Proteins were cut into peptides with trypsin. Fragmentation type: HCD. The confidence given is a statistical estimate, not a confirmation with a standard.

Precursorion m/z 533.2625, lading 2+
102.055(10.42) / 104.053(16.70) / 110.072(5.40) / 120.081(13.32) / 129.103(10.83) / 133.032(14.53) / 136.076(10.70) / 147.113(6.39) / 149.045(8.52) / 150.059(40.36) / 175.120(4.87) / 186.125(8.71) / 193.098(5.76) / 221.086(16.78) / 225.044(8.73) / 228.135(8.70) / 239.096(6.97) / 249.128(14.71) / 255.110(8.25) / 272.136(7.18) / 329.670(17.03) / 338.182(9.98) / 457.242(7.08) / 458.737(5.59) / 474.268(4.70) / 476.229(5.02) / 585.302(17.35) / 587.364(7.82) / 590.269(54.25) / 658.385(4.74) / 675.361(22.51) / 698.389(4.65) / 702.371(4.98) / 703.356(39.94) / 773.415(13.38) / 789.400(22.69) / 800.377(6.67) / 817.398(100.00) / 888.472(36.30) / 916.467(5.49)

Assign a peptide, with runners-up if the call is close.
DRFGNLNVM
Certainty: confident

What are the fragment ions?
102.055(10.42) unassigned / 104.053(16.70) M immonium / 110.072(5.40) unassigned / 120.081(13.32) F immonium / 129.103(10.83) unassigned / 133.032(14.53) unassigned / 136.076(10.70) unassigned / 147.113(6.39) unassigned / 149.045(8.52) unassigned / 150.059(40.36) y1 / 175.120(4.87) unassigned / 186.125(8.71) unassigned / 193.098(5.76) unassigned / 221.086(16.78) unassigned / 225.044(8.73) unassigned / 228.135(8.70) int. NL / 239.096(6.97) unassigned / 249.128(14.71) y2 / 255.110(8.25) b2-NH3 / 272.136(7.18) b2 / 329.670(17.03) unassigned / 338.182(9.98) unassigned / 457.242(7.08) unassigned / 458.737(5.59) b8(2+) / 474.268(4.70) unassigned / 476.229(5.02) b4 / 585.302(17.35) unassigned / 587.364(7.82) unassigned / 590.269(54.25) b5 / 658.385(4.74) unassigned / 675.361(22.51) a6 / 698.389(4.65) unassigned / 702.371(4.98) unassigned / 703.356(39.94) b6 / 773.415(13.38) unassigned / 789.400(22.69) a7 / 800.377(6.67) b7-NH3 / 817.398(100.00) b7 / 888.472(36.30) a8 / 916.467(5.49) b8

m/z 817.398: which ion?
m/z 817.398 corresponds to b7, i.e. the first 7 residues (DRFGNLN), charge 1+.